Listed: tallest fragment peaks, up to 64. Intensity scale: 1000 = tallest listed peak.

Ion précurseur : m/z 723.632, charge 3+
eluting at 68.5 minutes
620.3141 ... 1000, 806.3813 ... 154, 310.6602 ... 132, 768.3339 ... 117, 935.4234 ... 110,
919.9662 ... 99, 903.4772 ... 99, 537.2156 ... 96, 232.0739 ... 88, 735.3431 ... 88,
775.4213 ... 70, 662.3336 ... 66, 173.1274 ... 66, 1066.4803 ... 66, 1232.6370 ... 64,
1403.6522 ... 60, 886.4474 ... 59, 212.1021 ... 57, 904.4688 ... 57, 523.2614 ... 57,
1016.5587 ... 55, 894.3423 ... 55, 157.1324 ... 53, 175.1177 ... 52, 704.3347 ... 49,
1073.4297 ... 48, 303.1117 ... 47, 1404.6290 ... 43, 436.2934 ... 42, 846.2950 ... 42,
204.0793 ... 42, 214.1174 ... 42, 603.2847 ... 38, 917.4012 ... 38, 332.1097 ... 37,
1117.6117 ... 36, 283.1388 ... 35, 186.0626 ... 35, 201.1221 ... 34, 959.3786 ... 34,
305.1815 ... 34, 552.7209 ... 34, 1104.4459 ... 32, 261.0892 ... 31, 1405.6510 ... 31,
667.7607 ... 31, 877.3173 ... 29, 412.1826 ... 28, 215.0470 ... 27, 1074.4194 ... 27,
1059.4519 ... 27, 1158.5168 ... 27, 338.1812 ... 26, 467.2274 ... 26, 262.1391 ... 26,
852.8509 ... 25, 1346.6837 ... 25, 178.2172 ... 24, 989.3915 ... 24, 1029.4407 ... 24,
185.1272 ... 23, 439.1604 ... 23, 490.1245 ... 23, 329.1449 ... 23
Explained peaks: y1 (175.1177), y2 (338.1812), y4 (523.2614), y4(2+) (262.1391), y5 (620.3141), y5(2+) (310.6602), y6 (735.3431), y7 (806.3813), y8 (935.4234), y9 (1066.4803), b4 (467.2274), b8 (989.3915), y5-17 (603.2847), y8-18 (917.4012), internal-ME (261.0892), internal-PGQ (283.1388)
Possible identities: {"SELHIENLNMEADPGQYR and an iron(III) ion in place of three protons (+52.911 Da), position not fixed by the fragments": "90%"}
Organism: Homo sapiens

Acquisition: organism=Homo sapiens. Conditions of this sample: material: retinal pigment epithelium, organelle-enriched fraction; clinical group: no AMD (Minnesota Grading System stage 1). The protease used was trypsin. Instrument | Orbitrap Fusion Lumos.